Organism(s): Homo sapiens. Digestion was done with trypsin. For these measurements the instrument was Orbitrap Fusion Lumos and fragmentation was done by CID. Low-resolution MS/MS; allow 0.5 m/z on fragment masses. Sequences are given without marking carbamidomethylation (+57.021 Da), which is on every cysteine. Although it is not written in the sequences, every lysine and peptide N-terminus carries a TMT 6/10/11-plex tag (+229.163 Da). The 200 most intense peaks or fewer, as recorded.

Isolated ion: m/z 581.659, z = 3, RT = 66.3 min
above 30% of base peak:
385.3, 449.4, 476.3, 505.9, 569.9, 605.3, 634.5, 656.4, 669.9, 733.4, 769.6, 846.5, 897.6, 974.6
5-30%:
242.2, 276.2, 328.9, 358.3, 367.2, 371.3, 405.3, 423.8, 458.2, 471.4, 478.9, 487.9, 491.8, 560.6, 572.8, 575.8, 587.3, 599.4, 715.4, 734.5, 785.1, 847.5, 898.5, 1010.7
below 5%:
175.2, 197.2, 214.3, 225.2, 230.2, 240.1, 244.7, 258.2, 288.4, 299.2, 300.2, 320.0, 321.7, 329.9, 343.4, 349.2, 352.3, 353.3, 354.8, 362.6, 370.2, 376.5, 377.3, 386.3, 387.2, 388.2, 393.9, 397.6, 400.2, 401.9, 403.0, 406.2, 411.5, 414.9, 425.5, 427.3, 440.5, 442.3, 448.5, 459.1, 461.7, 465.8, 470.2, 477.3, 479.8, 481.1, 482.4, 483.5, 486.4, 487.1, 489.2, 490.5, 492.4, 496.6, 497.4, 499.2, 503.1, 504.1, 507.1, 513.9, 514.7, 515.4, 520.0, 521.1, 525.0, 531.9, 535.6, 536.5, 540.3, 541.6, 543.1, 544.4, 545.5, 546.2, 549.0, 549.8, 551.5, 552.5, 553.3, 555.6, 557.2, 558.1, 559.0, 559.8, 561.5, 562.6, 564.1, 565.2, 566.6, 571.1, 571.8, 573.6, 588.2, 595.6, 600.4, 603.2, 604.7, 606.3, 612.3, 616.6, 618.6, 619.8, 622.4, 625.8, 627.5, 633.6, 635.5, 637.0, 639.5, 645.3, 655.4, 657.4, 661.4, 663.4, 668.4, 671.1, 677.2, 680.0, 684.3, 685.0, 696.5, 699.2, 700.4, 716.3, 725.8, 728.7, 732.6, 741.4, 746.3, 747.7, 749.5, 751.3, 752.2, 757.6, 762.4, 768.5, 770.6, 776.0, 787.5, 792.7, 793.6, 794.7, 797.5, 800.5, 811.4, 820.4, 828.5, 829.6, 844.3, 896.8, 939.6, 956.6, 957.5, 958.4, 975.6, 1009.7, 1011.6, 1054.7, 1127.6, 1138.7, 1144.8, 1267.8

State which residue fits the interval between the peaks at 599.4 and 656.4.
Taking the difference yields 57.0, in agreement with glycine (G), residue mass 57.0.

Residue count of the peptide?
Peptide length = 13 residues.

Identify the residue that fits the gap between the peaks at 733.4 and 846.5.
Spacing 113.1 -> leucine or isoleucine (L/I), residue mass 113.1.

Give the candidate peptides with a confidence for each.
QLQGIQIQEAETR
Chance of being right: 0.99
Close rivals: none

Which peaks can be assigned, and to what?
258.2 -> y2-H2O, 276.2 -> y2, 328.9 -> b4(2+), 358.3 -> b1, 367.2 -> y6(2+), 385.3 -> b5(2+), 387.2 -> y3-H2O, 388.2 -> y3-H2O 13C, 405.3 -> y3, 406.2 -> y3 13C, 423.8 -> y7(2+), 449.4 -> b6(2+), 458.2 -> y4-H2O, 459.1 -> y4-H2O 13C, 471.4 -> b2, 476.3 -> y4, 477.3 -> y4 13C, 478.9 -> y8-H2O(2+), 487.9 -> y8(2+), 505.9 -> b7(2+), 544.4 -> y9(2+), 569.9 -> b8(2+), 572.8 -> y10(2+), 575.8 -> precursor-H2O(3+), 587.3 -> y5-H2O, 588.2 -> y5-H2O 13C, 599.4 -> b3, 600.4 -> b3 13C, 605.3 -> y5, 606.3 -> y5 13C, 634.5 -> b9(2+), 656.4 -> b4, 657.4 -> b4 13C, 669.9 -> b10(2+), 715.4 -> y6-H2O, 716.3 -> y6-H2O 13C, 733.4 -> y6, 769.6 -> b5, 770.6 -> b5 13C, 785.1 -> b12(2+), 828.5 -> y7-H2O, 829.6 -> y7-H2O 13C, 846.5 -> y7, 847.5 -> y7 13C, 897.6 -> b6, 898.5 -> b6 13C, 956.6 -> y8-H2O, 957.5 -> y8-NH3, 958.4 -> y8-NH3 13C, 974.6 -> y8, 975.6 -> y8 13C, 1010.7 -> b7, 1011.6 -> b7 13C

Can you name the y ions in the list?
y2, y3, y4, y5, y6, y7, y8, y9 and y10.